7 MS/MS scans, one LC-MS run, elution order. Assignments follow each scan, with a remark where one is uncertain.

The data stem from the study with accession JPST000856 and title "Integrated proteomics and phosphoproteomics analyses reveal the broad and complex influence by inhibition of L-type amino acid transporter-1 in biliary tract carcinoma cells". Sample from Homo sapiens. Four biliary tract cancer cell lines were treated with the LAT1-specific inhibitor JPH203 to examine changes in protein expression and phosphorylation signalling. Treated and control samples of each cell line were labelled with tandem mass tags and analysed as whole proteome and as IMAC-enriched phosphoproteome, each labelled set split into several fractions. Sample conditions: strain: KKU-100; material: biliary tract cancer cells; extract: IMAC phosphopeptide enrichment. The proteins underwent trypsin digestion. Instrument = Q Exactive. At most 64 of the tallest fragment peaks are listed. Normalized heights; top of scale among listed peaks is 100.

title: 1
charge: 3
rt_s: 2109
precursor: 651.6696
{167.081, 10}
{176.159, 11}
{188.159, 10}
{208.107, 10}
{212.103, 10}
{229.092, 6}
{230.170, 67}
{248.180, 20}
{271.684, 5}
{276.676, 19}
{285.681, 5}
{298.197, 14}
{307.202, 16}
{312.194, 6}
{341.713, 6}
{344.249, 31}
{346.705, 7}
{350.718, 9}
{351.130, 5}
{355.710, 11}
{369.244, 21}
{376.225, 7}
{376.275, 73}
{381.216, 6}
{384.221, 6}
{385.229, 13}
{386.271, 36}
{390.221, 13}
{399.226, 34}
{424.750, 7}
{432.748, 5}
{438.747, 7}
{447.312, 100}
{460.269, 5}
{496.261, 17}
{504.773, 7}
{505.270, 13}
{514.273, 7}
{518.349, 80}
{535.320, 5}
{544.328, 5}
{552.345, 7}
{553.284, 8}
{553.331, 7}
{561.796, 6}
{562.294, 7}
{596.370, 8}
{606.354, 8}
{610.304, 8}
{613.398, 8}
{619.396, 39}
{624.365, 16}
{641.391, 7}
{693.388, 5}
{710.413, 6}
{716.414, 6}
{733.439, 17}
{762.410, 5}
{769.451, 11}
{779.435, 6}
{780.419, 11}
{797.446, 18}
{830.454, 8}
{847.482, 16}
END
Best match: (tmt)-RPSAS(ph)SPNNNTAAK(tmt)
Conf.: 0.55
Next best: (tmt)-RPSASS(ph)PNNNTAAK(tmt) (0.30); (tmt)-RPS(ph)ASSPNNNTAAK(tmt) (0.15)
Organism: Homo sapiens; Precursor neutral mass: 1951.987 Da
Identified fragments under the best match:
- 212.103: PN internal
- 229.092: NN internal
- 230.170: whole tag
- 276.676: b3-H2O(2+)
- 285.681: b3(2+)
- 312.194: b4-H2O(2+)
- 355.710: b5-H3PO4(2+)
- 376.275: y1
- 386.271: b1
- 399.226: b6-H3PO4(2+)
- 447.312: y2
- 504.773: b8-H3PO4(2+)
- 518.349: y3
- 552.345: b3-H2O
- 553.331: b3-NH3
- 561.796: b9-H3PO4(2+)
- 562.294: b9-H3PO4(2+) 13C
- 613.398: a4
- 619.396: y4
- 624.365: b4-NH3
- 641.391: b4
- 710.413: b5-H3PO4
- 716.414: y5-NH3
- 733.439: y5
- 797.446: b6-H3PO4
- 830.454: y6-NH3
- 847.482: y6

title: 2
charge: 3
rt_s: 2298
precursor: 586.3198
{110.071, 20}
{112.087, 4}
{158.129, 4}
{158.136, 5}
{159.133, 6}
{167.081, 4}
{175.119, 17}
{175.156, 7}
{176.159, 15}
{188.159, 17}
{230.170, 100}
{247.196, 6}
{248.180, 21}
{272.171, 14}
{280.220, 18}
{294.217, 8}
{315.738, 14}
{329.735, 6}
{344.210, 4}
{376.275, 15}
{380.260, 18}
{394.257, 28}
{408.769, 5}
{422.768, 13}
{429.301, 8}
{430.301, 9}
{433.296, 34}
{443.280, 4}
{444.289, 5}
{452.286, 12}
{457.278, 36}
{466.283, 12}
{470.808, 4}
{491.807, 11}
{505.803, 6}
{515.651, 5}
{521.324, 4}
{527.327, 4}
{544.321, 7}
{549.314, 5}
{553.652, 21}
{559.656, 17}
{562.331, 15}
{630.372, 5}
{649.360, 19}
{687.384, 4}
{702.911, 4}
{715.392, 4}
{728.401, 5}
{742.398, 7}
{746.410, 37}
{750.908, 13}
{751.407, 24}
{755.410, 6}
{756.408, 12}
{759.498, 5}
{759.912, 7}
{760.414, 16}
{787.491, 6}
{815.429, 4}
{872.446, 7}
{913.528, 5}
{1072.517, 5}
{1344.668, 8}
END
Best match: (tmt)-K(tmt)AEGS(ph)PSEGK(tmt)
Conf.: 0.99
Modifications: a TMT 6/10/11-plex tag on the N-terminus, a TMT 6/10/11-plex tag on K1, phosphorylation on S5 and a TMT 6/10/11-plex tag on K10; Calculated monoisotopic mass: 1755.9377 Da; Cleavages seen: 6 of 9; Organism: Homo sapiens; Precursor neutral mass: 1755.938 Da
Identified fragments:
- 230.170: whole tag
- 294.217: b1(2+)
- 329.735: b2(2+)
- 376.275: y1
- 394.257: b3(2+)
- 422.768: b4(2+)
- 433.296: y2
- 457.278: b5-H3PO4(2+)
- 505.803: b6-H3PO4(2+)

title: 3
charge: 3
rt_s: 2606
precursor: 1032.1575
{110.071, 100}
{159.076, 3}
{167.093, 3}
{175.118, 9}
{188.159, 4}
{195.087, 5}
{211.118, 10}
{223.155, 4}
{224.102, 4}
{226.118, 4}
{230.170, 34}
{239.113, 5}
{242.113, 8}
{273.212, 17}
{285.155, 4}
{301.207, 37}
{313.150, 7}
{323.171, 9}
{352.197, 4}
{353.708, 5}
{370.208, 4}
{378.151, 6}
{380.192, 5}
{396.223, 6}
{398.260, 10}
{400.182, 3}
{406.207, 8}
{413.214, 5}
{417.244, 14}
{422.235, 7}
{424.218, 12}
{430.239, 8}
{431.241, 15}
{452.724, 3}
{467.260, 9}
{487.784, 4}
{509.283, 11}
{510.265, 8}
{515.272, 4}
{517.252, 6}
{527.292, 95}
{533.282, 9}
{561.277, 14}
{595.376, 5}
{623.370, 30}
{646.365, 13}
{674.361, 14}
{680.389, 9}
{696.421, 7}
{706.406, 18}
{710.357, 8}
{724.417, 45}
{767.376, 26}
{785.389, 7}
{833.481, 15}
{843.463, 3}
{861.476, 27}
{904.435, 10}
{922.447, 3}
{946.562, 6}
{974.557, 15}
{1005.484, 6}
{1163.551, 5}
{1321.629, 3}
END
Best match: (tmt)-APPQTHLPSGASSGTGSASATHGGGS(ph)PPGTR
Conf.: 0.98
Modifications: a TMT 6/10/11-plex tag on the N-terminus and phosphorylation on S26; Calculated monoisotopic mass: 3093.4468 Da; Cleavages seen: 9 of 30; Organism: Homo sapiens; Precursor neutral mass: 3093.451 Da
Identified fragments:
- 110.071: Imm-H
- 159.076: AS internal
- 167.093: HG-CO internal
- 175.118: y1
- 195.087: HG internal
- 211.118: TH-CO internal
- 224.102: PSG-H2O internal
- 226.118: PQ internal
- 230.170: whole tag
- 239.113: TH internal
- 242.113: PSG internal
- 273.212: a1
- 301.207: b1
- 313.150: PSGA internal
- 323.171: PPQ internal
- 352.197: THL internal
- 398.260: b2
- 400.182: PSGAS internal
- 413.214: y4-NH3
- 422.235: b6-H2O(2+)
- 424.218: PPQT internal
- 430.239: y4
- 431.241: b6(2+)
- 452.724: y10-H3PO4(2+)
- 487.784: b7(2+)
- 509.283: y5-H2O
- 510.265: y5-NH3
- 527.292: y5
- 561.277: PPQTH internal
- 595.376: a4
- 623.370: b4
- 674.361: PPQTHL internal
- 696.421: a5
- 706.406: b5-H2O
- 710.357: y8-H3PO4
- 724.417: b5
- 767.376: y9-H3PO4
- 833.481: a6
- 843.463: b6-H2O
- 861.476: b6
- 904.435: y10-H3PO4
- 946.562: a7
- 974.557: b7
- 1005.484: y11-H3PO4
- 1163.551: y13-H3PO4
- 1321.629: y15-H3PO4

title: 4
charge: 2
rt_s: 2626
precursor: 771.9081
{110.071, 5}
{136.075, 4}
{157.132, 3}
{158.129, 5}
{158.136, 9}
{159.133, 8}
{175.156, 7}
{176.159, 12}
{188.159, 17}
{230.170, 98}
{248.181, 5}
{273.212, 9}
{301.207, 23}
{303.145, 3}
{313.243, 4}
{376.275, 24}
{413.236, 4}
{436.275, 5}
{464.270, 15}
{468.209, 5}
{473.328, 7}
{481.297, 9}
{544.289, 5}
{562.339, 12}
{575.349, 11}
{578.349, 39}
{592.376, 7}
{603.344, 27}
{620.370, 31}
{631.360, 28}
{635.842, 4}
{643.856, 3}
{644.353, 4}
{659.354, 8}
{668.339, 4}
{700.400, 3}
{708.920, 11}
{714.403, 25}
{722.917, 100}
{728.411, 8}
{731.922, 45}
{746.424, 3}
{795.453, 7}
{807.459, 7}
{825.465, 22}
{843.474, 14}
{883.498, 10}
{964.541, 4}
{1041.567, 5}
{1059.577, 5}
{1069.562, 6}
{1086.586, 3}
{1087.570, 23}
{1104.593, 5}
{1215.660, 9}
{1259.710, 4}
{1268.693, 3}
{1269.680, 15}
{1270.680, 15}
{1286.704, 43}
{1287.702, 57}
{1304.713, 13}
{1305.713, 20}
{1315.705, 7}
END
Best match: (tmt)-AYRPPS(ph)GEK(tmt)
Conf.: 0.99
Modifications: a TMT 6/10/11-plex tag on the N-terminus, phosphorylation on S6 and a TMT 6/10/11-plex tag on K9; Calculated monoisotopic mass: 1541.8009 Da; Cleavages seen: 5 of 8; Organism: Homo sapiens; Precursor neutral mass: 1541.802 Da
Identified fragments:
- 136.075: Imm-Y
- 230.170: whole tag
- 273.212: a1
- 301.207: b1
- 376.275: y1
- 413.236: y6-H3PO4(2+)
- 436.275: a2
- 464.270: b2
- 562.339: y3
- 592.376: a3
- 603.344: b3-NH3
- 620.370: b3
- 631.360: y4-H3PO4
- 700.400: b4-NH3
- 722.917: precursor-H3PO4(2+)
- 728.411: y5-H3PO4
- 825.465: y6-H3PO4
- 883.498: b6-H3PO4
- 1069.562: b8-H3PO4

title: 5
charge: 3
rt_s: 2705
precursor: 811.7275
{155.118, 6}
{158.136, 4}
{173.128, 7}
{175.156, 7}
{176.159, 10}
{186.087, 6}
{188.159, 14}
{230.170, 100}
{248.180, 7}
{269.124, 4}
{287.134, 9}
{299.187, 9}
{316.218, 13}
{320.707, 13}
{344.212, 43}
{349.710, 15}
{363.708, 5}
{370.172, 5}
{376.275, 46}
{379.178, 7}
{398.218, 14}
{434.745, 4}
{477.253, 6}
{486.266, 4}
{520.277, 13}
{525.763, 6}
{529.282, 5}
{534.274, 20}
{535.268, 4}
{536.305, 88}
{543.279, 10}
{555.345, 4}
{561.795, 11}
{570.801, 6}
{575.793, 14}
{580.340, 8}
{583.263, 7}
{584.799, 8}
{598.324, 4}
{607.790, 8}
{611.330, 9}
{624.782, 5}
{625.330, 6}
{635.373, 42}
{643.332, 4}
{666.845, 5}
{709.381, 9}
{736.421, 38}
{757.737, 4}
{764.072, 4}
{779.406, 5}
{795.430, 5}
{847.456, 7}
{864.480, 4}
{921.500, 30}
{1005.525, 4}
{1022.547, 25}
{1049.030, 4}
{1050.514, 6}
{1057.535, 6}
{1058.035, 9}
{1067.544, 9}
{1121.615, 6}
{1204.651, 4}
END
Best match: (tmt)-NPRES(ph)TGNM(ox)VTGQTVC(cam)K(tmt)
Conf.: 0.98
Modifications: a TMT 6/10/11-plex tag on the N-terminus, phosphorylation on S5, oxidation on M9, carbamidomethylation on C16 and a TMT 6/10/11-plex tag on K17; Calculated monoisotopic mass: 2432.1595 Da; Cleavages seen: 12 of 16; Organism: Homo sapiens; Precursor neutral mass: 2432.161 Da
Identified fragments:
- 186.087: GQ internal
- 230.170: whole tag
- 269.124: TGQ-H2O internal
- 287.134: TGQ internal
- 299.187: b3(2+)
- 316.218: a1
- 344.212: b1
- 363.708: b4(2+)
- 376.275: y1
- 398.218: b5-H3PO4(2+)
- 477.253: b7-H3PO4(2+)
- 534.274: b8-H3PO4(2+)
- 536.305: y2
- 580.340: b3-NH3
- 583.263: b8(2+)
- 607.790: b9-H3PO4(2+)
- 635.373: y3
- 709.381: b4-NH3
- 736.421: y4
- 795.430: b5-H3PO4
- 847.456: y5-NH3
- 864.480: y5
- 921.500: y6
- 1005.525: y7-NH3
- 1022.547: y7
- 1067.544: b8-H3PO4
- 1121.615: y8
- 1204.651: y9-CH4SO

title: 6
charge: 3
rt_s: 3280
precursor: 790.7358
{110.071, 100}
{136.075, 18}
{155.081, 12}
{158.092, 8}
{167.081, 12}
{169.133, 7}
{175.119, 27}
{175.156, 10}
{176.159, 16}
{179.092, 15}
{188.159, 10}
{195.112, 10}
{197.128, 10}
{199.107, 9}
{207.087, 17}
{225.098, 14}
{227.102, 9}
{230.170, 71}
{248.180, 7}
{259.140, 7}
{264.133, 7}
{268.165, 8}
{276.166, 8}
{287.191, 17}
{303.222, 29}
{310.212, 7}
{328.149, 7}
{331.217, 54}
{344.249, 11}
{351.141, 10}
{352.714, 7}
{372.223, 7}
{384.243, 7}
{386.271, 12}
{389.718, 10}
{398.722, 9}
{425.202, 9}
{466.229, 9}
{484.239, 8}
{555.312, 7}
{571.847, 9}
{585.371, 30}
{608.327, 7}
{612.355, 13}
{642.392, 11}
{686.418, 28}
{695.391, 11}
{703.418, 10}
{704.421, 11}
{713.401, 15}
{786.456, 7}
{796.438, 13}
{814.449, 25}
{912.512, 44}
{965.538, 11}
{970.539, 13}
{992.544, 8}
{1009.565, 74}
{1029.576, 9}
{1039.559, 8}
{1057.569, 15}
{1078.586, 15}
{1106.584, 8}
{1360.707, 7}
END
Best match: (tmt)-TPPSTTVGSHS(ph)PPETPVLTR
Conf.: 0.99
Modifications: a TMT 6/10/11-plex tag on the N-terminus and phosphorylation on S11; Calculated monoisotopic mass: 2369.1831 Da; Cleavages seen: 12 of 19; Organism: Homo sapiens; Precursor neutral mass: 2369.186 Da
Identified fragments:
- 110.071: Imm-H
- 158.092: y1-NH3
- 169.133: PV-CO internal
- 175.119: y1
- 195.112: PP internal
- 197.128: PV internal
- 199.107: TP internal
- 207.087: SH-H2O internal
- 225.098: SH internal
- 227.102: PE internal
- 230.170: whole tag
- 259.140: y2-NH3
- 276.166: y2
- 303.222: a1
- 310.212: PVL internal
- 328.149: PET internal
- 331.217: b1
- 372.223: y3-NH3
- 425.202: PPET internal
- 484.239: PPSTT internal
- 585.371: y5
- 608.327: y11-H3PO4(2+)
- 612.355: b4
- 686.418: y6
- 695.391: b5-H2O
- 713.401: b5
- 786.456: a6
- 796.438: b6-H2O
- 814.449: b6
- 912.512: y8
- 970.539: b8
- 992.544: y9-NH3
- 1009.565: y9
- 1029.576: a9
- 1039.559: b9-H2O
- 1057.569: b9
- 1078.586: y10-H3PO4
- 1360.707: b12-H3PO4

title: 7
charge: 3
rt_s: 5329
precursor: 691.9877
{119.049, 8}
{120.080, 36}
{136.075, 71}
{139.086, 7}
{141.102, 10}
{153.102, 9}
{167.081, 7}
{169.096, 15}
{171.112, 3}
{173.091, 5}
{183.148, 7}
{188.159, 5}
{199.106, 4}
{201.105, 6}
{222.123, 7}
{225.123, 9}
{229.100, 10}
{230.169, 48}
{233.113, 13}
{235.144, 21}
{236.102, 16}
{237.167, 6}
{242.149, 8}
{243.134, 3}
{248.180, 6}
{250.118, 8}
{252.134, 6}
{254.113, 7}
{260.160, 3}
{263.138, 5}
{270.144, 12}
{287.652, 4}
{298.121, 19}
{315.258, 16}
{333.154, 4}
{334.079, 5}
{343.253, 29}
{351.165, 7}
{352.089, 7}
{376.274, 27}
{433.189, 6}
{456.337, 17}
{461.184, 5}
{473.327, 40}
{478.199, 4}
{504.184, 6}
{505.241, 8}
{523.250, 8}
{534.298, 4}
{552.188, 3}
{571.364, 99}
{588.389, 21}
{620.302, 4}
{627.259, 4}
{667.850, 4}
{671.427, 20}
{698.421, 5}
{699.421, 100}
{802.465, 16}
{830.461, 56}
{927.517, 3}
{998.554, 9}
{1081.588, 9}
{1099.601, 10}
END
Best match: (tmt)-ILDQMPATPSS(ph)PMYVD
Conf.: 0.70
Next best: (tmt)-ILDQMPATPS(ph)SPMYVD (0.15); (tmt)-ILDQMPATPSSPMY(ph)VD (0.05)
Organism: Homo sapiens; Precursor neutral mass: 2072.941 Da
Identified fragments under the best match:
- 136.075: Imm-Y
- 141.102: PA-CO internal
- 169.096: PA internal
- 171.112: TP-CO internal
- 173.091: AT internal
- 199.106: TP internal
- 201.105: MP-CO internal
- 229.100: MP internal
- 230.169: whole tag
- 233.113: y2
- 235.144: YV-CO internal
- 252.134: PAT-H2O internal
- 263.138: YV internal
- 270.144: PAT internal
- 315.258: a1
- 334.079: PSS(ph)-H2O internal
- 343.253: b1
- 352.089: PSS(ph) internal
- 456.337: b2
- 571.364: b3
- 671.427: a4
- 699.421: b4
- 802.465: a5
- 830.461: b5
- 927.517: b6
- 998.554: b7
- 1081.588: b8-H2O
- 1099.601: b8